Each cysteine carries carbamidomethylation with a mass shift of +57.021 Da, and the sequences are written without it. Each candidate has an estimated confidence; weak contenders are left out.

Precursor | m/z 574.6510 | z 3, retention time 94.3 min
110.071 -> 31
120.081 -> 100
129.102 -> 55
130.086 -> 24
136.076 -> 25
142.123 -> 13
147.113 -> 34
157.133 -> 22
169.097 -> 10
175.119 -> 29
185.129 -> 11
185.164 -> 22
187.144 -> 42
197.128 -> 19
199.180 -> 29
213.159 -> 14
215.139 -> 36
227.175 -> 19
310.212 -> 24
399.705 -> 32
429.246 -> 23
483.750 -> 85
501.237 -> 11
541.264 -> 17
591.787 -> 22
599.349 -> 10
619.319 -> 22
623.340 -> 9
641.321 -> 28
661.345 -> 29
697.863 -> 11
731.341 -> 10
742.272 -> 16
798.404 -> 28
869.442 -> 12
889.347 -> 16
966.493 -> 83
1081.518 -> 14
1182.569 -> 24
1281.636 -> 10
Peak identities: 175.12: y1 +R, 661.35: y5, 798.40: y6 +H, 399.71: y6^2, 869.44: y7 +A, 966.49: y8 +P, 483.75: y8^2, 1081.52: y9 +D, 541.26: y9^2, 1182.57: y10 +T, 591.79: y10^2, 1281.64: y11 +V, 641.32: y11^2, 697.86: y12^2 +I, 215.14: b2 +LT, 197.13: b2-H2O, 310.21: b3-H2O, 187.14: a2, 169.10: internal PA, 185.16: internal IV-CO, 199.18: internal II-CO, 213.16: internal IV, 227.18: internal II, 110.07: imm H
Match: LTIIVTDPAHCNVLR [99%]
Precursor mass error: +1.0 ppm | Share of listed intensity explained: 63% | Bond coverage: 10 of 14 | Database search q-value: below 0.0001 | Protein: Ribonuclease P protein subunit p30 (Rpp30, O88796) | Organism: Mus musculus | Residues whose order the peaks leave open: L1-T2, C11-L14

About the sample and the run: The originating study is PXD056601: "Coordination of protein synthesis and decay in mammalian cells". Source organism: Mus musculus. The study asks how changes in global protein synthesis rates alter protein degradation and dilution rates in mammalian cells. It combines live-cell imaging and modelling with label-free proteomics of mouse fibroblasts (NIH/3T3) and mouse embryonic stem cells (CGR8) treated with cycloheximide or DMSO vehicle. Proteolytic enzyme: trypsin. Instrument used: Orbitrap Exploris 480. Fragmentation used: HCD.